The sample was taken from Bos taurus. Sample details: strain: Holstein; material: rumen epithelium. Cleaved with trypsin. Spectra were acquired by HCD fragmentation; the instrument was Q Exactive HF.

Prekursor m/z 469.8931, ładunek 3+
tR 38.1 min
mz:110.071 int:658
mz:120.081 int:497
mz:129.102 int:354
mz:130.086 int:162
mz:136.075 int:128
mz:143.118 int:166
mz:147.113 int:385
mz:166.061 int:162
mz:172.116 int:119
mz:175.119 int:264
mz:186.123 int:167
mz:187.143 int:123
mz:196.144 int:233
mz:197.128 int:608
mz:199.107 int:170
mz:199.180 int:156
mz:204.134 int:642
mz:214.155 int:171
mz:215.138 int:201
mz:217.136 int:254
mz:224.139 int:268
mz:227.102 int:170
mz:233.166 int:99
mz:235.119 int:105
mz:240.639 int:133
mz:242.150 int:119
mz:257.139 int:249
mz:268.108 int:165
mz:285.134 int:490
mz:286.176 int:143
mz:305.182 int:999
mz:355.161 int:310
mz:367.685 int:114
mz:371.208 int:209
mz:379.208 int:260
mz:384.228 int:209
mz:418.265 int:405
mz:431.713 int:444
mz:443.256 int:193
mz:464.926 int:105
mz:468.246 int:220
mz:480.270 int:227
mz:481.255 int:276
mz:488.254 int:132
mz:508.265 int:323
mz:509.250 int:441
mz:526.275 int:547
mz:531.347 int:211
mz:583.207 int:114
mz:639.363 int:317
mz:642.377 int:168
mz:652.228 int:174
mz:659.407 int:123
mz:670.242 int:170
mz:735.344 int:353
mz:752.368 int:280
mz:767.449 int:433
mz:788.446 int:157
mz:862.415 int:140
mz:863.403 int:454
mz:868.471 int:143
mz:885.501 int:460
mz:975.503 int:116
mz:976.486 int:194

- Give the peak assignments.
  175.12 = y1; 379.21 = y3; 526.28 = y4; 639.36 = y5; 583.21 = b5; 670.24 = b6; 508.27 = y4-H2O; 509.25 = y4-NH3; 652.23 = b6-H2O; 110.07 = immonium H; 120.08 = immonium F

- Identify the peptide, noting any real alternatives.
  1. HNESDSVLFFGR	very strong, 99%

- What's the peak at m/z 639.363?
  mz=639.363; ion=y5; description=the last 5 residues (LFFGR), charge 1+

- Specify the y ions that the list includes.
  y1, y3, y4 and y5.

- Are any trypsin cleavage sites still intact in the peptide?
  It has none.